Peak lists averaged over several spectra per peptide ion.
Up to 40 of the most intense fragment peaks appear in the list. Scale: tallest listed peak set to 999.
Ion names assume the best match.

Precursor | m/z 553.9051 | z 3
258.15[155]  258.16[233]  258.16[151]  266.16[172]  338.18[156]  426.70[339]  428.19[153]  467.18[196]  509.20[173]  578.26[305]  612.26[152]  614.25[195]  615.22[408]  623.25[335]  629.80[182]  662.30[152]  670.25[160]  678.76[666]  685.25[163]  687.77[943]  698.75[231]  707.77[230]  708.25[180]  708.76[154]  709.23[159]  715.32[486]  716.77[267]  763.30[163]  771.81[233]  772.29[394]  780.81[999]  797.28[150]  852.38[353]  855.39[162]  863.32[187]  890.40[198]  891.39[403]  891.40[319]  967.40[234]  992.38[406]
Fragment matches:
- y11++, 780.81
- y10++, 687.77
- y10-H2O++, 678.76
- y5+, 715.32
- y11-NH3++, 772.29
- y6+, 852.38
- y6++, 426.70
- y9++, 623.25
- y4+, 578.26
- y7+, 967.40
- a2+, 258.16
- y11-H2O++, 771.81
- y9-H2O++, 614.25
- y2-H2O+, 266.16
Leading candidate: VWEDYDHHMYHK
Conf.: 0.99
PTMs: none
Calculated mass: 1658.6936 Da
Matched intensity: 52%
Backbone bonds with an ion: 7 of 11
Residues the ladder does not order: D4-Y5, M9-K12

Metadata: This one is from Zea mays. MS2 fragmentation method: CID.